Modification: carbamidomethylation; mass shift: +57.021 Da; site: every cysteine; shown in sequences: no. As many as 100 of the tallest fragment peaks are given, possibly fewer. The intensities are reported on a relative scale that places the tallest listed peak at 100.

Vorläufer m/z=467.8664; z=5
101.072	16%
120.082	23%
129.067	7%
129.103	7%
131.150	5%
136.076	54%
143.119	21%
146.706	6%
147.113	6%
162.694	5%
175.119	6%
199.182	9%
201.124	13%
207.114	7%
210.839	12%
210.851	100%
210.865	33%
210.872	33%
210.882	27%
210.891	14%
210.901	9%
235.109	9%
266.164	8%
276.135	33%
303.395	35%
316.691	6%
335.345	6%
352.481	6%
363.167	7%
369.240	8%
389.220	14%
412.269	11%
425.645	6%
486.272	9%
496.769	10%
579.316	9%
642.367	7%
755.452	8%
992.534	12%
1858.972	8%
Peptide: FQIPVGIYAQLIDLNTHHKK
Chance of being right: 90%
Lower-ranked matches: none found
Formula: C109H171N29O28 | Intensity explained: 35% | Precursor neutral mass: 2334.296 Da | Residues the ladder does not order: F1-Q2, V5-G6, Y8-I12, D13-H17, H18-K19
Annotated peaks:
- 101.07: imm(Q)
- 120.08: imm(F)
- 129.10: y1-H2O+
- 136.08: imm(Y)
- 147.11: y1+
- 276.14: b2+
- 363.17: int. YAQ
- 389.22: b3+
- 412.27: y3+
- 486.27: b4+
- 496.77: y8++
- 642.37: b6+
- 755.45: b7+
- 992.53: y8+

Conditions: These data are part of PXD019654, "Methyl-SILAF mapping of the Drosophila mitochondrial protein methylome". Derived from Drosophila melanogaster. The proteins had been digested by trypsin. Acquired with HCD fragmentation.